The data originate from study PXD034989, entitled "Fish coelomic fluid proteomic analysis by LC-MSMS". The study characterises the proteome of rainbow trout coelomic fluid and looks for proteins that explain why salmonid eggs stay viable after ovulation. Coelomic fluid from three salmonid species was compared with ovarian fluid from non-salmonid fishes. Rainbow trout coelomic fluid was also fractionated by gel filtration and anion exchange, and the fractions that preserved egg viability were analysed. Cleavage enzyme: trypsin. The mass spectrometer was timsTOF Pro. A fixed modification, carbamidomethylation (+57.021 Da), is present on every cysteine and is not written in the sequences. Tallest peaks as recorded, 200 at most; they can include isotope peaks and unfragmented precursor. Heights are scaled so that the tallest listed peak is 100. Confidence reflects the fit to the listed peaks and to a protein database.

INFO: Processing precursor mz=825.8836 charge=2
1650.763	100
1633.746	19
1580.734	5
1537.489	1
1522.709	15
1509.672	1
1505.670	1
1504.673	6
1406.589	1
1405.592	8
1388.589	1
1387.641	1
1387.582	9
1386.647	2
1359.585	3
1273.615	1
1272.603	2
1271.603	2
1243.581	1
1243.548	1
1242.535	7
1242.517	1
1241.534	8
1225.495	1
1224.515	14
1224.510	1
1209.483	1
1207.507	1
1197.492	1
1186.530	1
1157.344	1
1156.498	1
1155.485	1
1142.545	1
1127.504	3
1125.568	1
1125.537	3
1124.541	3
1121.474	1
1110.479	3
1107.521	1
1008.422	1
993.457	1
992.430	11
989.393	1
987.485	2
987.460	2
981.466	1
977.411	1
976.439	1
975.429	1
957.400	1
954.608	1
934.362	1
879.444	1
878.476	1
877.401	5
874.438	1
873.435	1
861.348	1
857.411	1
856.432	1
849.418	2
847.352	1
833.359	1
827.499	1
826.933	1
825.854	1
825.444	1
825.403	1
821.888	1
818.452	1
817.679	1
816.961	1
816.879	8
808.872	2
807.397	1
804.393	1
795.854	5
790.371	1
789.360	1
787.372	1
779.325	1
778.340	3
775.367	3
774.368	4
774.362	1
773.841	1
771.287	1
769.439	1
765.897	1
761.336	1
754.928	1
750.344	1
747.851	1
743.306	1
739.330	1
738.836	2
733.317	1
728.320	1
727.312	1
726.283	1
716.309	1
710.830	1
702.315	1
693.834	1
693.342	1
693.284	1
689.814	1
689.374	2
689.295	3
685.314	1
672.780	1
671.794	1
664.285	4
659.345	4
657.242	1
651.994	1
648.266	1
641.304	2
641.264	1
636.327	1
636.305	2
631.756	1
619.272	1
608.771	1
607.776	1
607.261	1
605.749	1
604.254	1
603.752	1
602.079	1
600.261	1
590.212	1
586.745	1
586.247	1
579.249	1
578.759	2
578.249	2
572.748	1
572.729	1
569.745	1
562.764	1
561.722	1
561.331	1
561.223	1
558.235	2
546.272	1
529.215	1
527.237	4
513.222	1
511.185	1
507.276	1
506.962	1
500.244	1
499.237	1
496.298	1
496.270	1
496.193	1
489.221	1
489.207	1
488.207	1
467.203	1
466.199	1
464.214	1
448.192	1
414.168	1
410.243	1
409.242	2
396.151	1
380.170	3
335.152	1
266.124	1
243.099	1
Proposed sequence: AGHNFHNVDYSYVK (99%)
Modifications: none
Molecular formula: C75H103N21O22
Precursor error: -3.6 ppm
Bond coverage: 12 of 13
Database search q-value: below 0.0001
Order taken from the database: A1-G2
Annotated peaks:
mz,ion
1650.763,precursor
1522.709,y12
1224.515,b11-H2O
992.430,b9
1387.582,b12-H2O
816.879,precursor-H2O++
1405.592,b12
1504.673,b13
877.401,b8
527.237,b5
659.345,y5
774.368,y6
664.285,b6
778.340,b7
1127.504,a10
775.367,y6 M+1
1124.541,y9
380.170,b4
1125.537,y9 M+1
636.305,y10++
409.242,y3
1271.603,y10
578.249,b10++
1272.603,y10 M+1
987.485,y8
1242.517,b11
873.435,y7
562.764,y9++
874.438,y7 M+1
266.124,b3
1505.670,b13 M+1
1107.521,y9-NH3
414.168,int. YSY
410.243,y3 M+1
488.207,b9-NH3++
513.222,int. NFHN
569.745,b10-NH3++
496.270,y4
1388.589,b12-H2O M+1
750.344,a7
1273.615,y10 M+2
1155.485,b10
499.237,a5
1406.589,b12 M+1
1225.495,b11-NH3